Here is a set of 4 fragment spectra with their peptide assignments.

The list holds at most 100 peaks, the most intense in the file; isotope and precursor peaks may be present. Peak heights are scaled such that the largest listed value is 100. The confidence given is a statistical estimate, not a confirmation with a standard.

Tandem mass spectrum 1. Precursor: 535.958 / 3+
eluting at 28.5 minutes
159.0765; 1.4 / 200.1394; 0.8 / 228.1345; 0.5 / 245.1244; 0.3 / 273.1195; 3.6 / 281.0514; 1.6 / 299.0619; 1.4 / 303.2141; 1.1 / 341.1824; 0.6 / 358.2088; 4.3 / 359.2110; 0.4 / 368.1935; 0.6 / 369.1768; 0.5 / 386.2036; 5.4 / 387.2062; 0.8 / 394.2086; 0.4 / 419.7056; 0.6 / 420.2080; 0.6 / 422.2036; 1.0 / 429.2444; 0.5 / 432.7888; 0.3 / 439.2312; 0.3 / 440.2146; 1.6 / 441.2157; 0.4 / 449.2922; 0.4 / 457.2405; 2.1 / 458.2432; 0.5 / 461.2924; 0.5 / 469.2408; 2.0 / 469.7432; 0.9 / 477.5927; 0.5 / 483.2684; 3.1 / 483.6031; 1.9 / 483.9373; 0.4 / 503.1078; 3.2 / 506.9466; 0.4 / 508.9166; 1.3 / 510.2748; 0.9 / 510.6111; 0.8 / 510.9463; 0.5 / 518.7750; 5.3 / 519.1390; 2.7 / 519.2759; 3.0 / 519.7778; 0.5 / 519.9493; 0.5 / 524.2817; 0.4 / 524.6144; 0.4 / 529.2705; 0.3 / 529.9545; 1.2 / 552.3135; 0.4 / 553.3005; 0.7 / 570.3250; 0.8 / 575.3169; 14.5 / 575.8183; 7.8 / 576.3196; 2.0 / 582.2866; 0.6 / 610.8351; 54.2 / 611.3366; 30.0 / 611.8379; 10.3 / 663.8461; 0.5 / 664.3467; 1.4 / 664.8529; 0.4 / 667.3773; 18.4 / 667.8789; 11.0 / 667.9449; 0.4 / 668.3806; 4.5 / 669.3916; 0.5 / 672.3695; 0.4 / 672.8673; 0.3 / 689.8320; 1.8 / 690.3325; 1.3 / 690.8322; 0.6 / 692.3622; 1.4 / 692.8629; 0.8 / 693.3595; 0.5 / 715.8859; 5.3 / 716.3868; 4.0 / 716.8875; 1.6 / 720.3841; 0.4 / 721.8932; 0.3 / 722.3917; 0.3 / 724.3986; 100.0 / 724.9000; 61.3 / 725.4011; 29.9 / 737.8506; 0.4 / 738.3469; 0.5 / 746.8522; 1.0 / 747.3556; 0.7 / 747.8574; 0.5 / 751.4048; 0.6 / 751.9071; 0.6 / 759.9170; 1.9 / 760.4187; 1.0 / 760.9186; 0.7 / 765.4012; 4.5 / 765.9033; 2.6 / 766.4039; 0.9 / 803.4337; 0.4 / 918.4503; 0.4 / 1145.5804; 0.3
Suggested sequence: SANIALVVYADGEKR, probability 99%
Calculated mass: 1604.8522 Da
Protein match: Large ribosomal subunit protein uL2 (rplB, P60431)
Peak assignments: b2 at 159.0765; int. NI-CO at 200.1394; int. NI at 228.1345; a3 at 245.1244; b3 at 273.1195; y2 at 303.2141; a4 at 358.2088; a4 isotope at 359.2110; b4-H2O at 368.1935; b4-NH3 at 369.1768; b4 at 386.2036; b4 isotope at 387.2062; y7++ at 419.7056; y7++ isotope at 420.2080; a5 at 429.2444; b5-H2O at 439.2312; b5-NH3 at 440.2146; b5-NH3 isotope at 441.2157; b5 at 457.2405; b5 isotope at 458.2432; y8++ at 469.2408; y8++ isotope at 469.7432; y13+++ at 483.2684; y13+++ isotope at 483.6031; y13+++ 2nd isotope at 483.9373; y14+++ at 506.9466; y9++ at 518.7750; y9++ isotope at 519.2759; y9++ 2nd isotope at 519.7778; precursor-H2O+++ at 529.9545; b6-H2O at 552.3135; b6-NH3 at 553.3005; b6 at 570.3250; y10++ at 575.3169; y10++ isotope at 575.8183; y10++ 2nd isotope at 576.3196; y11++ at 610.8351; y11++ isotope at 611.3366; y11++ 2nd isotope at 611.8379; y12++ at 667.3773; y12++ isotope at 667.8789; y12++ 2nd isotope at 668.3806; y13-NH3++ at 715.8859; y13-NH3++ isotope at 716.3868; y13-NH3++ 2nd isotope at 716.8875; y13++ at 724.3986; y13++ isotope at 724.9000; y13++ 2nd isotope at 725.4011; y14-NH3++ at 751.4048; y14-NH3++ isotope at 751.9071; y14++ at 759.9170; y14++ isotope at 760.4187; y14++ 2nd isotope at 760.9186; precursor++ at 803.4337

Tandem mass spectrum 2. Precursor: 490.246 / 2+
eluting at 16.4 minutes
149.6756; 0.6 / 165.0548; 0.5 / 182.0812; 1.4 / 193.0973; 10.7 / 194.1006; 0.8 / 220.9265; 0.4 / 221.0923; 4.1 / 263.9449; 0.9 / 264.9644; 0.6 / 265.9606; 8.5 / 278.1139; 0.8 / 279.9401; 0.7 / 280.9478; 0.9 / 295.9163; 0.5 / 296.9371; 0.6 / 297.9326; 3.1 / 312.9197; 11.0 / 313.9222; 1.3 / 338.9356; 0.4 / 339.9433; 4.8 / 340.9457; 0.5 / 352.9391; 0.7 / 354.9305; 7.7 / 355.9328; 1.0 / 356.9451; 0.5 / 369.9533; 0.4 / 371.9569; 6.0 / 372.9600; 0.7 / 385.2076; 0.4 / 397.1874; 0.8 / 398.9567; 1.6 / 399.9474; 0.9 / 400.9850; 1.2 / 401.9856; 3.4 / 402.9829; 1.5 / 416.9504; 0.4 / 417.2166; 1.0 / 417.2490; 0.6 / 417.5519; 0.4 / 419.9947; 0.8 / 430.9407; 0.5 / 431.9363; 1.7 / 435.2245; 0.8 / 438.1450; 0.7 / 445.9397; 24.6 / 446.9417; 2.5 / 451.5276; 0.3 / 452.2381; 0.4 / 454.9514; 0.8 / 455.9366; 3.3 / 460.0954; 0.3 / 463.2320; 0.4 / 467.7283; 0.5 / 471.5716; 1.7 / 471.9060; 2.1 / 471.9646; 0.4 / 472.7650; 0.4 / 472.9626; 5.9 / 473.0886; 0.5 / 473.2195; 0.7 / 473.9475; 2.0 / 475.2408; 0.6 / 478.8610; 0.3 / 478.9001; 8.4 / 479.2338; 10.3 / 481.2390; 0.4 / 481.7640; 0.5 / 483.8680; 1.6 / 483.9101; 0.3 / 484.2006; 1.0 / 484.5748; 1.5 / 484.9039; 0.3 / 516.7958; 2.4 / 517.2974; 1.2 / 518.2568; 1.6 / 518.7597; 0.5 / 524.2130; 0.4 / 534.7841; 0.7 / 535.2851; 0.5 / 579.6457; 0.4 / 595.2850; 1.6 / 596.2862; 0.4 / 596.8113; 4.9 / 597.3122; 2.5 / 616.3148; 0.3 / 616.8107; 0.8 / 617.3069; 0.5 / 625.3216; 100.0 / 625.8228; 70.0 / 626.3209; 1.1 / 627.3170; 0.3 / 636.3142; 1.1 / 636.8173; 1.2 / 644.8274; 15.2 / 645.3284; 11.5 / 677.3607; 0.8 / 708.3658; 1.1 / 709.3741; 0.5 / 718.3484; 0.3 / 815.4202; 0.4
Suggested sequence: GDVINYNGK, probability 90%
Calculated mass: 978.4771 Da
Protein match: Ribonuclease J 2 (rnj2, Q99UJ7)
Peak assignments: b4 at 385.2076; y4-H2O at 463.2320; y4 at 481.2390; y5 at 595.2850; y5 isotope at 596.2862; y6 at 708.3658; y6 isotope at 709.3741

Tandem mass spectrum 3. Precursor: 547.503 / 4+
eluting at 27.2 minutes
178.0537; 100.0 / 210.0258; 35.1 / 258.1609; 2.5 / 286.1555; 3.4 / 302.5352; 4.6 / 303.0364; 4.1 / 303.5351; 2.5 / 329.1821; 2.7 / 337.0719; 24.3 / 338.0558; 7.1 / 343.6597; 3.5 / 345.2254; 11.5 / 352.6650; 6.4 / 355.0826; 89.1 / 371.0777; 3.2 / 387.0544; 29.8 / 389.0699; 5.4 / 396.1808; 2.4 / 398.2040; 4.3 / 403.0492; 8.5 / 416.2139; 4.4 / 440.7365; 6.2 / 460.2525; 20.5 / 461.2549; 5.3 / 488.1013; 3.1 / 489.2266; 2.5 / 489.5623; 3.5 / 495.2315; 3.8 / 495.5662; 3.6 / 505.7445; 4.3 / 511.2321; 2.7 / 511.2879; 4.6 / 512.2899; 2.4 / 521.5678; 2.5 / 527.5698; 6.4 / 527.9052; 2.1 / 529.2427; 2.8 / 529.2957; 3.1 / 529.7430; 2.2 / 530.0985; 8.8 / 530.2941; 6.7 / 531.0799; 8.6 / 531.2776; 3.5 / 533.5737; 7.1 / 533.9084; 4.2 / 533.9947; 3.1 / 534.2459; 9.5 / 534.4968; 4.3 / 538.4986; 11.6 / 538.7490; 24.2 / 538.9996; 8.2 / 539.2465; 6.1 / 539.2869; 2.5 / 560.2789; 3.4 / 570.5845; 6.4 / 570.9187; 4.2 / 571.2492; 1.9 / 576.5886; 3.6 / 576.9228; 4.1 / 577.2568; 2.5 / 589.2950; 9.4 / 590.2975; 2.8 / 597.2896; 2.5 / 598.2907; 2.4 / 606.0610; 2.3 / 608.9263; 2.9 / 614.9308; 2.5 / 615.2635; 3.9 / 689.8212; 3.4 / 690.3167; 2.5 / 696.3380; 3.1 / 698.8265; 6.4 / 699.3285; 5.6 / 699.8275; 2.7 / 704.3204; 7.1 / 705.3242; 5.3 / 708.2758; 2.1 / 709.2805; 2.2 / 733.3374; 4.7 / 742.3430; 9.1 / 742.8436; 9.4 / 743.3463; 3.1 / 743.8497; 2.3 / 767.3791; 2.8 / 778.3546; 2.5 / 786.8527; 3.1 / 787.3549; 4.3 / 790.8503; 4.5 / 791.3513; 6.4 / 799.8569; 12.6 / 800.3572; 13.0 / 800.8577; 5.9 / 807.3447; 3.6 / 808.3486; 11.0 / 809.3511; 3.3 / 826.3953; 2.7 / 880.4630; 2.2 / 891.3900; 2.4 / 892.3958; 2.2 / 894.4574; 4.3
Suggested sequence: EKDEIYMKPDFSDEDGIR, probability 99%
Calculated mass: 2185.9838 Da
Peak assignments: y6-H2O++ at 343.6597; y3 at 345.2254; y6++ at 352.6650; y7++ at 396.1808; y4 at 460.2525; y4 isotope at 461.2549; b12+++ at 495.2315; b12+++ isotope at 495.5662; b13+++ at 533.5737; b13+++ isotope at 533.9084; b14+++ at 576.5886; b14+++ isotope at 576.9228; b14+++ 2nd isotope at 577.2568; y5 at 589.2950; y5 isotope at 590.2975; b5-H2O at 597.2896; b15+++ at 614.9308; b15+++ isotope at 615.2635; b11-H2O++ at 689.8212; b11-H2O++ isotope at 690.3167; b11++ at 698.8265; b11++ isotope at 699.3285; b11++ 2nd isotope at 699.8275; y6 at 704.3204; y6 isotope at 705.3242; b12-H2O++ at 733.3374; b12++ at 742.3430; b12++ isotope at 742.8436; b12++ 2nd isotope at 743.3463; b12++ 3rd isotope at 743.8497; y13++ at 786.8527; y13++ isotope at 787.3549; b13-H2O++ at 790.8503; y7 at 791.3513; b13++ at 799.8569; b13++ isotope at 800.3572; b13++ 2nd isotope at 800.8577; b7-H2O at 891.3900; b7-H2O isotope at 892.3958

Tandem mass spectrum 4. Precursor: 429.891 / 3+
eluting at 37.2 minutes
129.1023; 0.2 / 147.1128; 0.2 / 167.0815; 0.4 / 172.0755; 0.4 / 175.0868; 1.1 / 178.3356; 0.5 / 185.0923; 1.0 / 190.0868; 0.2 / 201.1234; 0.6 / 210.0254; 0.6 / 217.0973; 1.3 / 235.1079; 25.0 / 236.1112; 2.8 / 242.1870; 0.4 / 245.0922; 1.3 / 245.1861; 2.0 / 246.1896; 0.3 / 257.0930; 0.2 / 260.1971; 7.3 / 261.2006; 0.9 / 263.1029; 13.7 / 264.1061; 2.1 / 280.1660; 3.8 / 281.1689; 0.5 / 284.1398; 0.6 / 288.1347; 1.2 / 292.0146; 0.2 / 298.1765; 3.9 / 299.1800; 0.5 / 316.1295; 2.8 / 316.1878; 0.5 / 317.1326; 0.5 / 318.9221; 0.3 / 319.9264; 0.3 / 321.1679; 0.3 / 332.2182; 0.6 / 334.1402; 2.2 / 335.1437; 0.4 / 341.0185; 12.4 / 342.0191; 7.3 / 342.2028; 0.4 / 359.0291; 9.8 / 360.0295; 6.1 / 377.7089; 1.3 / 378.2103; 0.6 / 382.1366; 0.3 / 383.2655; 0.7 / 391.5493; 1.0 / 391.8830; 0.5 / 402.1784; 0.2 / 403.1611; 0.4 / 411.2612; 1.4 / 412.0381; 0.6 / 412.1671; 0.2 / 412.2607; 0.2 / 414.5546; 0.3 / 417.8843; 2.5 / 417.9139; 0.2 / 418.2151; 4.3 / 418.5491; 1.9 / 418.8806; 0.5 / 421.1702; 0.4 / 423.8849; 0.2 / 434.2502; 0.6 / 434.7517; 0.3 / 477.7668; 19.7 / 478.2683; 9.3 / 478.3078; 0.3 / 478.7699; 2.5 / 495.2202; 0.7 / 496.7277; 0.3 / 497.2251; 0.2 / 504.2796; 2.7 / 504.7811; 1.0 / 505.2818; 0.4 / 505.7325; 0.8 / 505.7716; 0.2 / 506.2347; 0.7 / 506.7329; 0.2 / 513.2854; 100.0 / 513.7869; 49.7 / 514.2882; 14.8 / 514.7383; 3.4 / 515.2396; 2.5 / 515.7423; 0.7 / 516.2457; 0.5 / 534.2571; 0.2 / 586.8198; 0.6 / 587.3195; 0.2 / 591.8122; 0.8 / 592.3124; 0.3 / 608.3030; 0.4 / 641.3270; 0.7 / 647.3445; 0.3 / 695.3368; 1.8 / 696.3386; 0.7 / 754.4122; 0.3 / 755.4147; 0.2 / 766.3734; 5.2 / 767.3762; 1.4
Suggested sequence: DFASLLHEDLK, probability 90%
Calculated mass: 1286.6507 Da
Protein match: Small ribosomal subunit protein uS3 (rpsC, P66552)
Peak assignments: y1-H2O at 129.1023; y1 at 147.1128; int. SL at 201.1234; a2 at 235.1079; a2 isotope at 236.1112; y2-H2O at 242.1870; b2-H2O at 245.0922; y2 at 260.1971; y2 isotope at 261.2006; b2 at 263.1029; b2 isotope at 264.1061; b3-H2O at 316.1295; b3-H2O isotope at 317.1326; y5++ at 321.1679; b3 at 334.1402; b3 isotope at 335.1437; y6++ at 377.7089; y6++ isotope at 378.2103; int. HED at 382.1366; y10+++ at 391.5493; y10+++ isotope at 391.8830; b4-H2O at 403.1611; b4 at 421.1702; precursor-H2O+++ at 423.8849; y7++ at 434.2502; y7++ isotope at 434.7517; y8++ at 477.7668; y8++ isotope at 478.2683; y8++ 2nd isotope at 478.7699; int. LHED at 495.2202; y9-H2O++ at 504.2796; y9-H2O++ isotope at 504.7811; y9-H2O++ 2nd isotope at 505.2818; b9-H2O++ at 505.7325; b9-H2O++ isotope at 506.2347; b9-H2O++ 2nd isotope at 506.7329; y9++ at 513.2854; y9++ isotope at 513.7869; y9++ 2nd isotope at 514.2882; b9++ at 514.7383; b9++ isotope at 515.2396; b9++ 2nd isotope at 515.7423; b9++ 3rd isotope at 516.2457; b5 at 534.2571; y10++ at 586.8198; y10++ isotope at 587.3195; y5 at 641.3270; b6 at 647.3445; y6 at 754.4122; y6 isotope at 755.4147

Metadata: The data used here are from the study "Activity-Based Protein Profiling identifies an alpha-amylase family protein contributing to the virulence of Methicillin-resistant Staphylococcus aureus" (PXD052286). The sample was taken from Staphylococcus aureus. Live cells labelled with biotinylated probes (2 µM) or DMSO, lysed in RIPA, streptavidin enrichment, on-bead trypsin digestion, C18 cleanup; nanoLC C18 60 min gradient, Orbitrap Exploris 480 DDA Top20; Proteome Discoverer 2.5. Sample conditions: strain: USA300 JE2; material: cells; medium: tryptic soy agar with 100 mM MgCl2; time: 24 h growth; extract: streptavidin enrichment of probe-labelled proteins. Protein cleavage by trypsin. The experiment used CID for fragmentation.